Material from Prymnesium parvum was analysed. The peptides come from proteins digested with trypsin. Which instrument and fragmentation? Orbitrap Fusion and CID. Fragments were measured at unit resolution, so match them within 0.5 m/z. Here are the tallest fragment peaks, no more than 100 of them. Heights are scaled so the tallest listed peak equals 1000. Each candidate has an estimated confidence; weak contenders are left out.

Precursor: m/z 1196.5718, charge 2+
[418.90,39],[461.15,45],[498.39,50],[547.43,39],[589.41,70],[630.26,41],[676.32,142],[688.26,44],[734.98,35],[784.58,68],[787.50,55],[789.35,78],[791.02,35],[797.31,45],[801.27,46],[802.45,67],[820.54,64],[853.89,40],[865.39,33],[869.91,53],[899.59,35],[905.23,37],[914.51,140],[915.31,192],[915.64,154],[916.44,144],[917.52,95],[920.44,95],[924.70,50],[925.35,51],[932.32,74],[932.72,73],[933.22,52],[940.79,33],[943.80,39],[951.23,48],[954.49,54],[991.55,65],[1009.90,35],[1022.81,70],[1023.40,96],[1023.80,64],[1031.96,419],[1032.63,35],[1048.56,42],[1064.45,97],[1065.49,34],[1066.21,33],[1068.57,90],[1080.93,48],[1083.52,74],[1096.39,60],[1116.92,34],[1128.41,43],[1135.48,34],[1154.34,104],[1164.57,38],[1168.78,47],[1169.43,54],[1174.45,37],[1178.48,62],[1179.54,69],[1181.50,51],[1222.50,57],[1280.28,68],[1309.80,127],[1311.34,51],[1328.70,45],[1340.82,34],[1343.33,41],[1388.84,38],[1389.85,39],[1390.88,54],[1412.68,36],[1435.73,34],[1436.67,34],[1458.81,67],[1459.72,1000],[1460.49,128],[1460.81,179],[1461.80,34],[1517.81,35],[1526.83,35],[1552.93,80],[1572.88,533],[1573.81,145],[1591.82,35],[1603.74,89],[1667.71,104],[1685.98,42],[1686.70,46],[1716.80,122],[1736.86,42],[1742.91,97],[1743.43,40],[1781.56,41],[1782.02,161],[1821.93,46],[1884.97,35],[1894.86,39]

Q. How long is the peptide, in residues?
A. 21 residues long.

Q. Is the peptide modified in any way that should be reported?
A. Nope.

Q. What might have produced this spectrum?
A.
  SIEPALNDNESSAFQISQWQK, probability 99%

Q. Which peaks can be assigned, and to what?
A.
  461.15 y3
  589.41 y4
  676.32 y5
  789.35 y6
  1064.45 y8
  1135.48 y9
  1222.50 y10
  1309.80 y11
  1667.71 y14
  1782.02 y15
  1894.86 y16
  1031.96 y18++
  498.39 b5
  954.49 b9
  1083.52 b10
  1328.70 b13
  1603.74 b15
  1716.80 b16